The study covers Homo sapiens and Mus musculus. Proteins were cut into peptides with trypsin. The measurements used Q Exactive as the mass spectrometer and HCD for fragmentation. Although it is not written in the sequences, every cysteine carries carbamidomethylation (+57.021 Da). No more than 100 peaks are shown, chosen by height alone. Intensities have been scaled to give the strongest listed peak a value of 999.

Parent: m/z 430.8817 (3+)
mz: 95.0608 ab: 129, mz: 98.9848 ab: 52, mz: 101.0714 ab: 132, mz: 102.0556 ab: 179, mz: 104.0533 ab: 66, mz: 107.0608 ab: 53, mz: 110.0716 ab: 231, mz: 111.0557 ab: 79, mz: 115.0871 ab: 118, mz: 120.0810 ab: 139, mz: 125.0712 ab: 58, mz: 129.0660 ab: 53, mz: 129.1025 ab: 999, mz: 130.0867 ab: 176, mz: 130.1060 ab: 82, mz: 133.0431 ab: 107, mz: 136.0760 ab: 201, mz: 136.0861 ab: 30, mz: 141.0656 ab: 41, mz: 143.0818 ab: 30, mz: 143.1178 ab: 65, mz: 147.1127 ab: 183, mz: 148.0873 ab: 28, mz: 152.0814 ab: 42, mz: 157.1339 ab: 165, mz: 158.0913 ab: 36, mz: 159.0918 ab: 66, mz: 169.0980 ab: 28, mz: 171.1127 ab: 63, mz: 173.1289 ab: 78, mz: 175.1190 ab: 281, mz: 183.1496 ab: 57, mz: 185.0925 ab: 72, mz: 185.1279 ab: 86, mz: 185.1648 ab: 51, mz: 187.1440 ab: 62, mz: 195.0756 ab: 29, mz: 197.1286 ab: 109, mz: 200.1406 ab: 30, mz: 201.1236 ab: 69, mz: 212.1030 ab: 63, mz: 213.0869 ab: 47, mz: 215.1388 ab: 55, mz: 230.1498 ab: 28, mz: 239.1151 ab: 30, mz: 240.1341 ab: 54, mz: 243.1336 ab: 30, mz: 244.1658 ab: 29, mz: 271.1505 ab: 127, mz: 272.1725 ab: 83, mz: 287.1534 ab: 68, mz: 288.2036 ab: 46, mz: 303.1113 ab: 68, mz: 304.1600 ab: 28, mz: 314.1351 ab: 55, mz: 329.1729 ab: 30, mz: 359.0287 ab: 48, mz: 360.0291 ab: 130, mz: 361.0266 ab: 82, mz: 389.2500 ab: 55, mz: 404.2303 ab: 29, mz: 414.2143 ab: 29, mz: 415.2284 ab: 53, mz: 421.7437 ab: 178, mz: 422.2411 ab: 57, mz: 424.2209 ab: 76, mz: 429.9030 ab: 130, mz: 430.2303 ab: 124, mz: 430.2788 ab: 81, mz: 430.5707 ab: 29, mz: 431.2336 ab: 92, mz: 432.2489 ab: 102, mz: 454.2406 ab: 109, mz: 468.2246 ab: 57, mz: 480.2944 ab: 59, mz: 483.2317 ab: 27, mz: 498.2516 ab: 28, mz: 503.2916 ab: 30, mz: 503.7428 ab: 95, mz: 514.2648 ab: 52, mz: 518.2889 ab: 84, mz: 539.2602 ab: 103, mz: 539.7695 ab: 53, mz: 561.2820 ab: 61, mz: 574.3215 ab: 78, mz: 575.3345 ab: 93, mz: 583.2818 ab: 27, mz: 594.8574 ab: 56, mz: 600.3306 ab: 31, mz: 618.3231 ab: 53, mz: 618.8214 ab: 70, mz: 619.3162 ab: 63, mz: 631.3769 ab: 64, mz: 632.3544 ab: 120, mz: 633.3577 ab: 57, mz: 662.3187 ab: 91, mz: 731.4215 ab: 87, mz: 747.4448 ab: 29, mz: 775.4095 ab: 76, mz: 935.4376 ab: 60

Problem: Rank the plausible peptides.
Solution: GGVAACITHNYK, probability 0.99

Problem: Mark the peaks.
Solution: 147.1127 y1, 424.2209 y3, 561.2820 y4, 662.3187 y5, 775.4095 y6, 935.4376 y7, 468.2246 y7²⁺, 503.7428 y8²⁺, 539.2602 y9²⁺, 129.1025 y1-H2O, 130.0867 y1-NH3, 110.0716 imm(H), 133.0431 imm(C(cam)), 136.0760 imm(Y), 130.1060 y1-H2O+i

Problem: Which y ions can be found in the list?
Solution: y1, y3, y4, y5, y6, y7, y8 and y9.